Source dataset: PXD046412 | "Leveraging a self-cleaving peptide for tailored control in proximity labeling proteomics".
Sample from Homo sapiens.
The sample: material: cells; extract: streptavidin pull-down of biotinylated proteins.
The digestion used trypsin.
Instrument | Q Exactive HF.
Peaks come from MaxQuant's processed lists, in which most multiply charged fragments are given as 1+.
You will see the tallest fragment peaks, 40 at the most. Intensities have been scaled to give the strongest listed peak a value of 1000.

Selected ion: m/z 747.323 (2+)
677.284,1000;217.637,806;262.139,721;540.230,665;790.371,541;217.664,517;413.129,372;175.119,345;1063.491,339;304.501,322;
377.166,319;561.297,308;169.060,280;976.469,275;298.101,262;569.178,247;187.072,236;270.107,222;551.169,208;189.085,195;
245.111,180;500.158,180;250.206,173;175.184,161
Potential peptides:
* EGEDSSVIHYDDK	99%
Modified residues: none; Calculated mass: 1492.6318 Da; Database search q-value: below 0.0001; From protein: Chromodomain-helicase-DNA-binding protein 4 (CHD4, Q14839); Protein positions: 1240-1252; Taxon: Homo sapiens; Observed mass: 1492.631 Da; Residues whose order the peaks leave open: E1-G2, E3-D4, S6-V7, D12-K13
Marked peaks:
262.139  y2
377.166  y3
540.230  y4
677.284  y5
790.371  y6
976.469  y8
1063.491  y9
187.072  b2
245.111  y2-NH3
169.060  b2-H2O
298.101  b3-H2O
413.129  b4-H2O
500.158  b5-H2O